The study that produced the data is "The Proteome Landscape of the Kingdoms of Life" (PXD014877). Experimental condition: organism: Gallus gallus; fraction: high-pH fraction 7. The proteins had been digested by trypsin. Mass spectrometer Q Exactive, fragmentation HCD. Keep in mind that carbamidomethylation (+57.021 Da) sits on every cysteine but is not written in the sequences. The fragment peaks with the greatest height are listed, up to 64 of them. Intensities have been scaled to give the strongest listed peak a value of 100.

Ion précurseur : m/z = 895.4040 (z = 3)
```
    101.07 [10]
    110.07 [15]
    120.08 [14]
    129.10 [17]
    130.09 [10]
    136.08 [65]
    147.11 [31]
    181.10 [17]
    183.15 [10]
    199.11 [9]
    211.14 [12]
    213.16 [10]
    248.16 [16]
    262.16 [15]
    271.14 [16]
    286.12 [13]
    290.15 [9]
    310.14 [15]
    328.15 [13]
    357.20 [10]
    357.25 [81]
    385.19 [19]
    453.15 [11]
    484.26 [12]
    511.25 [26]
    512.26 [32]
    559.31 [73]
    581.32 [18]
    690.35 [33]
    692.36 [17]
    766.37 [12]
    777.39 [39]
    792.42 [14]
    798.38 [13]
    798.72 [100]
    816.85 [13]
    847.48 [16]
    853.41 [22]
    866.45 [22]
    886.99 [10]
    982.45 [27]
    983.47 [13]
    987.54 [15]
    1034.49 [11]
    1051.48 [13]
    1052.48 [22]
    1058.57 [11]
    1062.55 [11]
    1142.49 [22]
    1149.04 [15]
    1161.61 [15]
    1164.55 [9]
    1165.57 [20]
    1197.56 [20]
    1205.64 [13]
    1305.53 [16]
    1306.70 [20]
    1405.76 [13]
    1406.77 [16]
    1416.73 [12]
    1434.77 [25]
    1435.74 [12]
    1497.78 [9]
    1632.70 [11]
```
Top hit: VLYCGVCSLPTEYCEYMPDVTK (90%)
Mods: only the fixed ones
Formula: C117H178N26O38S4
Error: +8.3 ppm
Matched intensity: 34%
Bonds covered: 10 of 21
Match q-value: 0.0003
Protein: Density-regulated protein (DENR, Q5ZJ39)
Location: 31-52
Neutral mass: 2683.190 Da
Peak annotations:
```
    101.07 [10] n/a
    110.07 [15] n/a
    120.08 [14] n/a
    129.10 [17] y1-H2O
    130.09 [10] y1-NH3
    136.08 [65] imm(Y)
    147.11 [31] y1
    181.10 [17] n/a
    183.15 [10] n/a
    199.11 [9] n/a
    211.14 [12] n/a
    213.16 [10] b2
    248.16 [16] y2
    262.16 [15] n/a
    271.14 [16] n/a
    286.12 [13] n/a
    290.15 [9] n/a
    310.14 [15] int(PTE-H2O)
    328.15 [13] int(PTE)
    357.20 [10] n/a
    357.25 [81] n/a
    385.19 [19] n/a
    453.15 [11] int(EYC)
    484.26 [12] n/a
    511.25 [26] n/a
    512.26 [32] n/a
    559.31 [73] y5
    581.32 [18] n/a
    690.35 [33] y6
    692.36 [17] n/a
    766.37 [12] n/a
    777.39 [39] n/a
    792.42 [14] n/a
    798.38 [13] n/a
    798.72 [100] n/a
    816.85 [13] y13²⁺
    847.48 [16] n/a
    853.41 [22] y7
    866.45 [22] n/a
    886.99 [10] n/a
    982.45 [27] y8
    983.47 [13] n/a
    987.54 [15] n/a
    1034.49 [11] b9-H2O
    1051.48 [13] n/a
    1052.48 [22] b9
    1058.57 [11] n/a
    1062.55 [11] n/a
    1142.49 [22] y9
    1149.04 [15] n/a
    1161.61 [15] n/a
    1164.55 [9] n/a
    1165.57 [20] n/a
    1197.56 [20] n/a
    1205.64 [13] n/a
    1305.53 [16] y10
    1306.70 [20] n/a
    1405.76 [13] n/a
    1406.77 [16] n/a
    1416.73 [12] n/a
    1434.77 [25] n/a
    1435.74 [12] n/a
    1497.78 [9] n/a
    1632.70 [11] y13
```